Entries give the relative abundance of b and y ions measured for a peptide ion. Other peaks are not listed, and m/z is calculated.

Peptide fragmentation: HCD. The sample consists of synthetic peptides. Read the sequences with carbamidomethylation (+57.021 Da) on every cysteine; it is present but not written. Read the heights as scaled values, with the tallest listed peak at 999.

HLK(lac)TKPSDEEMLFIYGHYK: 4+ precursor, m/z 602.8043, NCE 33
667.320(999) "y5"; 619.307(927) "b10^2"; 147.113(734) "y1"; 684.827(567) "b11^2";
780.404(557) "y6"; 251.150(362) "b2"; 741.369(358) "b12^2"; 504.257(335) "y4";
927.472(292) "y7"; 310.176(207) "y2"; 552.314(201) "b4"; 490.264(199) "b8^2";
447.235(177) "y3"; 451.266(108) "b3"

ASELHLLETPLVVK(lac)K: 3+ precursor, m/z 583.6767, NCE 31
545.366(999) "y4"; 378.255(979) "y6^2"; 755.503(728) "y6"; 446.297(718) "y3";
347.229(659) "y2"; 658.450(514) "y5"; 159.076(429) "b2"; 893.473(376) "b8";
651.346(367) "b6"; 538.262(349) "b5"; 994.520(256) "b9"; 764.430(256) "b7";
147.113(237) "y1"; 428.779(121) "y7^2"; 546.290(70) "b10^2"; 856.550(68) "y7";
401.203(63) "b4"; 497.764(62) "b9^2"; 839.493(61) "y14^2"; 985.593(54) "y8";
447.240(51) "b8^2"; 326.177(50) "b6^2"; 273.186(45) "y4^2"; 602.832(44) "b11^2";
1098.677(36) "y9"; 1204.657(31) "b11"; 382.719(18) "b7^2"; 795.977(13) "y13^2";
269.635(6) "b5^2"; 1211.761(5) "y10"; 1348.820(2) "y11"; 1402.794(2) "b13";
674.914(2) "y11^2"

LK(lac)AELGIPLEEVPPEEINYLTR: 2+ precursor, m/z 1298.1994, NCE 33
1231.632(999) "y10"; 1798.922(849) "y15"; 314.207(214) "b2"; 684.393(185) "b6";
514.287(131) "b4"; 385.245(130) "b3"; 1330.700(117) "y11"; 1134.579(95) "y9";
1459.743(92) "y12"; 797.477(74) "b7"; 779.441(72) "y6"; 908.484(64) "y7";
1588.785(61) "y13"; 1969.028(53) "y17"; 175.119(48) "y1"; 1701.869(29) "y14";
552.314(25) "y4"; 276.167(24) "y2"; 627.371(24) "b5"; 389.251(23) "y3";
1037.526(14) "y8"; 1912.006(13) "y16"

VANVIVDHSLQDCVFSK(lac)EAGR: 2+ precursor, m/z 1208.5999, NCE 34
285.156(999) "b3"; 384.224(921) "b4"; 175.119(748) "y1"; 497.308(230) "b5";
432.220(225) "y4"

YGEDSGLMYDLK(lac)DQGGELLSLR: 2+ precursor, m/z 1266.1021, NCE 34
972.547(999) "y9"; 1087.574(889) "y10"; 1678.865(717) "y14"; 175.119(675) "y1";
1287.690(673) "y11"; 1515.801(662) "y13"; 844.489(660) "y8"; 375.235(619) "y3";
1400.774(539) "y12"; 601.403(508) "y5"; 488.319(430) "y4"; 1809.905(382) "y15";
465.162(292) "b4"; 288.203(214) "y2"; 221.092(189) "b2"; 350.135(181) "b3";
787.467(138) "y7"; 722.299(127) "b7"; 609.215(123) "b6"; 853.340(99) "b8"

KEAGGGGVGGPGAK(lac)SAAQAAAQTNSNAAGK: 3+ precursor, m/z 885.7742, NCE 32
1032.507(999) "y11"; 712.860(966) "b17^2"; 204.134(841) "y2"; 357.182(832) "b9^2";
890.433(800) "y9"; 661.326(781) "y7"; 1103.544(763) "y12"; 656.336(703) "b8";
1353.676(602) "b16"; 713.358(589) "b9"; 847.926(570) "b20^2"; 997.998(477) "b23^2";
770.379(461) "b10"; 275.171(446) "y3"; 776.889(438) "b18^2"; 147.113(384) "y1";
547.283(382) "y6"; 762.374(353) "y8"; 386.203(289) "b4"; 924.453(272) "b12";
961.470(270) "y10"; 883.445(247) "b21^2"; 460.251(217) "y5"; 1231.603(205) "y13";
346.208(173) "y4"; 995.490(166) "b13"; 677.341(162) "b16^2"; 1282.639(123) "b15"

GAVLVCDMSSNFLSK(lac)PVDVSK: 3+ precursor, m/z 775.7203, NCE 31
644.361(999) "y6"; 147.113(798) "y1"; 228.134(763) "b3"; 931.509(748) "y8";
341.218(700) "b4"; 844.477(517) "y7"; 1481.676(515) "b14"; 448.240(361) "y4";
129.066(346) "b2"; 440.287(332) "b5"; 522.800(196) "y9^2"; 333.213(167) "y3";
1610.809(106) "y14"; 653.356(104) "y11^2"; 234.145(103) "y2"; 939.460(77) "b17^2";
1044.594(61) "y9"; 992.971(45) "y17^2"; 1392.737(44) "y12"; 996.974(39) "b18^2";
547.309(37) "y5"; 1305.705(33) "y11"; 1281.560(21) "b12"

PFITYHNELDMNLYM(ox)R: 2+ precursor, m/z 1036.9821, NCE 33
245.128(999) "b2"; 358.213(270) "b3"; 175.119(265) "y1"; 459.260(172) "b4";
843.385(141) "y6"; 759.382(132) "b6"; 1314.582(123) "y10"; 726.324(117) "y11^2";
1200.539(98) "y9"; 1475.662(84) "b12"; 622.324(55) "b5"

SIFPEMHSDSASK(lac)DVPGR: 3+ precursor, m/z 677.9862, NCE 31
201.123(999) "b2"; 428.262(492) "y4"; 329.193(486) "y3"; 175.119(356) "y1";
916.418(290) "y16^2"; 1190.565(268) "y11"; 543.289(240) "y5"; 842.883(206) "y15^2";
830.437(170) "y7"; 664.315(145) "y12^2"; 1327.624(108) "y12"; 729.836(68) "y13^2";
1044.446(58) "b9"; 348.192(51) "b3"; 743.405(48) "y6"; 232.140(41) "y2";
552.270(36) "y10^2"; 988.506(34) "y9"; 372.206(31) "y6^2"; 165.100(26) "y3^2";
1103.533(22) "y10"; 794.357(21) "y14^2"; 705.328(21) "b6"; 1458.664(21) "y13";
451.241(16) "y8^2"; 415.722(9) "y7^2"; 1587.707(4) "y14"; 1289.547(4) "b12"

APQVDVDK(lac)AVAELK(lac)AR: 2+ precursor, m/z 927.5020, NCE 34
1458.780(999) "y12"; 1244.684(892) "y10"; 929.541(699) "y8"; 1129.658(663) "y9";
759.436(597) "y6"; 858.504(535) "y7"; 1557.848(510) "y13"; 1343.753(479) "y11";
175.119(329) "y1"; 297.156(296) "b3"; 511.251(287) "b5"; 396.224(250) "b4";
559.356(243) "y4"; 169.097(233) "b2"; 688.399(166) "y5"; 446.272(153) "y3";
925.463(138) "b8"; 1685.907(130) "y14"; 246.156(105) "y2"; 725.346(71) "b7";
996.500(53) "b9"; 891.983(49) "y15^2"; 1408.732(40) "b13"; 610.320(27) "b6";
463.235(25) "b8^2"